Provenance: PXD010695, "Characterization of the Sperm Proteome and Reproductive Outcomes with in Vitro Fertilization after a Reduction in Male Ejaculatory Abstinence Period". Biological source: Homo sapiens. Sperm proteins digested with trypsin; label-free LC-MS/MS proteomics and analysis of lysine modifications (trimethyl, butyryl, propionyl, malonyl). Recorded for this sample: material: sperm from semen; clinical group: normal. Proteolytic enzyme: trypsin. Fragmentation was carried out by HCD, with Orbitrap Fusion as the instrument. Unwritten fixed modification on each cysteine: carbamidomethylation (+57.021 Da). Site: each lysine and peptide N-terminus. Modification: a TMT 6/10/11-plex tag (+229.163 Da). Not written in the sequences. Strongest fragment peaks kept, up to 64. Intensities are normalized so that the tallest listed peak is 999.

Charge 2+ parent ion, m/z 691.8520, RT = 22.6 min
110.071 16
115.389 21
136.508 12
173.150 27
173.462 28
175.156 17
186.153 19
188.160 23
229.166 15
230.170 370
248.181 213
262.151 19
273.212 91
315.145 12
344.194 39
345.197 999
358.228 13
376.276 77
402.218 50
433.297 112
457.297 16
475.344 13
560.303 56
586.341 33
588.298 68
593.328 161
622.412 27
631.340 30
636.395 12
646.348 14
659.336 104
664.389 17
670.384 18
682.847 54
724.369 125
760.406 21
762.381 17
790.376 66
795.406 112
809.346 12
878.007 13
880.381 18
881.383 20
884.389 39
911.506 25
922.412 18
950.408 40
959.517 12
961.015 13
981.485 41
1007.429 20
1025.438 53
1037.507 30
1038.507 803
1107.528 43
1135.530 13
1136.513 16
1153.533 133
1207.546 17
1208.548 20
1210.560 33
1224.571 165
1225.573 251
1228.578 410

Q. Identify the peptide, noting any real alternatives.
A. N(deam)GWAMCGK [very strong]

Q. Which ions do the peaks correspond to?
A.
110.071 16 ?
115.389 21 ?
136.508 12 ?
173.150 27 ?
173.462 28 ?
175.156 17 ?
186.153 19 ?
188.160 23 ?
229.166 15 ?
230.170 370 intact tag
248.181 213 ?
262.151 19 ?
273.212 91 ?
315.145 12 internal-GWA
344.194 39 ?
345.197 999 b1
358.228 13 ?
376.276 77 y1
402.218 50 b2
433.297 112 y2
457.297 16 ?
475.344 13 ?
560.303 56 a3
586.341 33 ?
588.298 68 b3
593.328 161 y3
622.412 27 ?
631.340 30 a4
636.395 12 ?
646.348 14 ?
659.336 104 b4
664.389 17 ?
670.384 18 ?
682.847 54 prec-H2O²⁺
724.369 125 y4
760.406 21 ?
762.381 17 a5
790.376 66 b5
795.406 112 y5
809.346 12 ?
878.007 13 ?
880.381 18 ?
881.383 20 ?
884.389 39 ?
911.506 25 ?
922.412 18 a6
950.408 40 b6
959.517 12 ?
961.015 13 ?
981.485 41 y6
1007.429 20 b7
1025.438 53 ?
1037.507 30 ?
1038.507 803 y7
1107.528 43 ?
1135.530 13 ?
1136.513 16 ?
1153.533 133 ?
1207.546 17 ?
1208.548 20 ?
1210.560 33 ?
1224.571 165 ?
1225.573 251 ?
1228.578 410 ?

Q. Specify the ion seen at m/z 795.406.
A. The signal at m/z 795.406 corresponds to y5, namely the last 5 residues (AMCGK), charge 1+.

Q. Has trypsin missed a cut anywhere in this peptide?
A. No, none.

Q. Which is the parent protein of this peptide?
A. Beta-defensin 126 (DEFB126, Q9BYW3), residues 47 to 54.

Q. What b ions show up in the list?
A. b1, b2, b3, b4, b5, b6 and b7.